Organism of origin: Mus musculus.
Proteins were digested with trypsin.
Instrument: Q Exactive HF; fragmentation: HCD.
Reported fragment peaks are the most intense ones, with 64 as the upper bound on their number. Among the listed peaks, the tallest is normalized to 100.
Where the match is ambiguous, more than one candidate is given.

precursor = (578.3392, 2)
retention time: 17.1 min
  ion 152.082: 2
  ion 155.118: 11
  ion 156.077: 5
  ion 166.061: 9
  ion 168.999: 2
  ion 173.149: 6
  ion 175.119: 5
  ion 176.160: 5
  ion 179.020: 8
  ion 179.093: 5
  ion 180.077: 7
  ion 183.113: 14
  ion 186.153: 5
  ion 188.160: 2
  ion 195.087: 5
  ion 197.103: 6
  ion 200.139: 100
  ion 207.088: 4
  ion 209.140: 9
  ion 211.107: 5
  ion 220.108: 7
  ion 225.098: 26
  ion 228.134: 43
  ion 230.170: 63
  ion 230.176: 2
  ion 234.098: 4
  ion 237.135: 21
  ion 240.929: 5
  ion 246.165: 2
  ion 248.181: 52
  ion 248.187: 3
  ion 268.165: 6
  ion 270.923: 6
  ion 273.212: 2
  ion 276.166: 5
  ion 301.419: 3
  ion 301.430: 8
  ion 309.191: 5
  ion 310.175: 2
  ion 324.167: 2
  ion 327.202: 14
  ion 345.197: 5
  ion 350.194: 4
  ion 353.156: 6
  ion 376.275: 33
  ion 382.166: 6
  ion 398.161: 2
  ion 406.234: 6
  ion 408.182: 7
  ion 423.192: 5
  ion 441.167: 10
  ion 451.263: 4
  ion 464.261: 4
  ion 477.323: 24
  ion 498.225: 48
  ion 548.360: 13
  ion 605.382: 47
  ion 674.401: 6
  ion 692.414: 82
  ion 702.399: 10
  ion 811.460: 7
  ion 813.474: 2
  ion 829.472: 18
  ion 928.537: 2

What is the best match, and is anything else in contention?
1) NLVHSGATK(+229.16)	very strong, 99%

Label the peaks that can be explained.
376.28	y1+ +K(+229.16)
477.32	y2+ +T
548.36	y3+ +A
605.38	y4+ +G
692.41	y5+ +S
829.47	y6+ +H
928.54	y7+ +V
228.13	b2+ +NL
327.20	b3+ +V
464.26	b4+ +H
674.40	y5-H2O+
811.46	y6-H2O+
406.23	y6-H2O++
211.11	b2-NH3+
309.19	b3-H2O+
310.18	b3-NH3+
200.14	a2+
197.10	internal HS-CO
207.09	internal HS-H2O
209.14	internal VH-CO
225.10	internal HS
237.14	internal VH
324.17	internal VHS
353.16	internal HSGA
230.17	whole tag